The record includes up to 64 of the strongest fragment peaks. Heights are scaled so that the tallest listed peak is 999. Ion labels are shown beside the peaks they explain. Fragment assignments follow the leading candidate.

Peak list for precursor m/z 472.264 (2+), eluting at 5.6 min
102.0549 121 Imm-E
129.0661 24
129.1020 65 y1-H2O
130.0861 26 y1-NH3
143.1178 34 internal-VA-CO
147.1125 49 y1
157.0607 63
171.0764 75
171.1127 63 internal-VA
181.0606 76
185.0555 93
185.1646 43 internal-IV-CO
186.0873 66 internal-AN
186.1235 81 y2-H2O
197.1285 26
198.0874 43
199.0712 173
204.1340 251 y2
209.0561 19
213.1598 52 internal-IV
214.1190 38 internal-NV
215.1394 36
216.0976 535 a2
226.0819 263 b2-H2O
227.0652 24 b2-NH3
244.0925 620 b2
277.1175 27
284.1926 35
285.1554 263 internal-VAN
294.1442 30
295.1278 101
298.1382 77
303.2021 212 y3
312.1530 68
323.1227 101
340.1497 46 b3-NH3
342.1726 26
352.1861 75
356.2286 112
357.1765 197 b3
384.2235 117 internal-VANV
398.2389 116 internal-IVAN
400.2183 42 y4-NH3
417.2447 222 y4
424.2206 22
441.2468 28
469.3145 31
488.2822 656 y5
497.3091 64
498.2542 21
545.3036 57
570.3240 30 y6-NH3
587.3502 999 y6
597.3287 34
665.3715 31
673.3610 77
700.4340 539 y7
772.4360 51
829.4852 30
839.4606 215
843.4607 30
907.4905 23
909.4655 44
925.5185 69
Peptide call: NEIVANVGK
Confidence: very strong
Modified residues: none; Monoisotopic mass: 942.5134 Da; Intensity explained: 73%

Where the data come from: The digesting enzyme was trypsin. Instrument for these spectra: Orbitrap Fusion Lumos.